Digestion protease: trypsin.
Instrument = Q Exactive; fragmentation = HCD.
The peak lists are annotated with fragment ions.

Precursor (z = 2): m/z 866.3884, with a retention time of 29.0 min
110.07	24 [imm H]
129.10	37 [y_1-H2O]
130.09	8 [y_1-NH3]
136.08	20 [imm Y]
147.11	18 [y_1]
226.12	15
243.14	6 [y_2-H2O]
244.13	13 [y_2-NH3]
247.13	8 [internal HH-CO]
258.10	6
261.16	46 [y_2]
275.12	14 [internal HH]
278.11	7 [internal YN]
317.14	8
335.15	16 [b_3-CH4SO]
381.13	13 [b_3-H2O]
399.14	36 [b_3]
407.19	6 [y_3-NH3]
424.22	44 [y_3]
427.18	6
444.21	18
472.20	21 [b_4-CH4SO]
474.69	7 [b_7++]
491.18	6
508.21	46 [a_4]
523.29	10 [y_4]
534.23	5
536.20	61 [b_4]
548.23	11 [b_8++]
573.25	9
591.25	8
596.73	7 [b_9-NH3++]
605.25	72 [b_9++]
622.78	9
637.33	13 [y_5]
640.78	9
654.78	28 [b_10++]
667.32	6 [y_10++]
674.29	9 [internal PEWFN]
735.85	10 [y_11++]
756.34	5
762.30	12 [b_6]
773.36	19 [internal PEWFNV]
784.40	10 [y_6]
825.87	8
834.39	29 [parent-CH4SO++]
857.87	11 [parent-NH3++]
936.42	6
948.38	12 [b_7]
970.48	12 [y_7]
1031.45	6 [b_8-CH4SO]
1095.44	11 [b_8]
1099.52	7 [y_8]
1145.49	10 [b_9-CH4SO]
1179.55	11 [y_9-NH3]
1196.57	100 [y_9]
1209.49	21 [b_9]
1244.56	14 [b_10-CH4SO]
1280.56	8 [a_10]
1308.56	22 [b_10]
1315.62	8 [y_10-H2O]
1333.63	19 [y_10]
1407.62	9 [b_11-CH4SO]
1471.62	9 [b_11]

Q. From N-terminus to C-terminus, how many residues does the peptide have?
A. It contains 13 residues.

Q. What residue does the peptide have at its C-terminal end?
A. It is lysine (K).

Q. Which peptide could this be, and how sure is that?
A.
  M[+15.9949]NHHPEWFNVYNK | very high

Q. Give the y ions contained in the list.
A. y1, y2, y3, y4, y5, y6, y7, y8, y9, y10 and y11.

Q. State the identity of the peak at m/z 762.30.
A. The ion b_6 gives the peak at m/z 762.30; it corresponds to the first 6 residues (MNHHPE), charge 1+.